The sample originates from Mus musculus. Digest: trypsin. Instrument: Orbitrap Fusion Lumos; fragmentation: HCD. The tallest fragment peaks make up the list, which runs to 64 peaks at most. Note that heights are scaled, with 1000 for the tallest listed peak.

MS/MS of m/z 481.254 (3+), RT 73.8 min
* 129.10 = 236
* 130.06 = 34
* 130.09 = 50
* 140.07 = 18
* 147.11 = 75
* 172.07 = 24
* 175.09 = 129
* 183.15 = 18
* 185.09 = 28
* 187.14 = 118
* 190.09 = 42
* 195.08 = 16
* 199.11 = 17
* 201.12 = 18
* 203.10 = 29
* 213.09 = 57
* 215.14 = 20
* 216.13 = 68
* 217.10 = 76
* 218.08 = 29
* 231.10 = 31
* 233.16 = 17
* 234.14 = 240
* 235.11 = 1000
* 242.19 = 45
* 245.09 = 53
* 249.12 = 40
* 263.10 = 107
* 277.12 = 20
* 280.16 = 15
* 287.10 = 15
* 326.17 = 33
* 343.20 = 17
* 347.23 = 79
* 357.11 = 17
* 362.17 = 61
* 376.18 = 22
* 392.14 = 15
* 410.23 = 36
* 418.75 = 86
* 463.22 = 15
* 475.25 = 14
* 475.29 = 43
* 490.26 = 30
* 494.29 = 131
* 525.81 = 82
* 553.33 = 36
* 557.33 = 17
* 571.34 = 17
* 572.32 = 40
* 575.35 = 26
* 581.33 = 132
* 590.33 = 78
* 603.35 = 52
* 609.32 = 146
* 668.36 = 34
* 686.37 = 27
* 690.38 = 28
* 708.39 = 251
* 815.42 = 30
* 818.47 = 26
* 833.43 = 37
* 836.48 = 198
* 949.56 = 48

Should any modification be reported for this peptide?
No, nothing to report.

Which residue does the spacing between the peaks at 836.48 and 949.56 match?
Measured gap 113.08 versus residue mass 113.08: a match to leucine or isoleucine (L/I).

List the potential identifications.
DFETLKVDFLSK (confidence 0.99)

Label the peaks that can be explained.
y1-H2O: 129.10
y1-NH3: 130.09
y1: 147.11
int. TL-CO: 187.14
int. LS: 201.12
int. ET-CO: 203.10
int. ET-H2O: 213.09
int. TL: 215.14
y2-H2O: 216.13
int. ET: 231.10
y2: 234.14
a2: 235.11
int. LK: 242.19
b2-H2O: 245.09
int. FE-CO: 249.12
b2: 263.10
int. FE: 277.12
int. KVD: 343.20
y3: 347.23
int. VDF: 362.17
int. DFL: 376.18
b3: 392.14
y7-NH3^2+: 410.23
y7^2+: 418.75
int. DFLS: 463.22
parent-H2O^3+: 475.25
y8^2+: 475.29
int. KVDF: 490.26
y4: 494.29
y9^2+: 525.81
y10-H2O^2+: 581.33
y10^2+: 590.33
y5: 609.32
y6-H2O: 690.38
y6: 708.39
b7-H2O: 815.42
y7-H2O: 818.47
b7: 833.43
y7: 836.48
y8: 949.56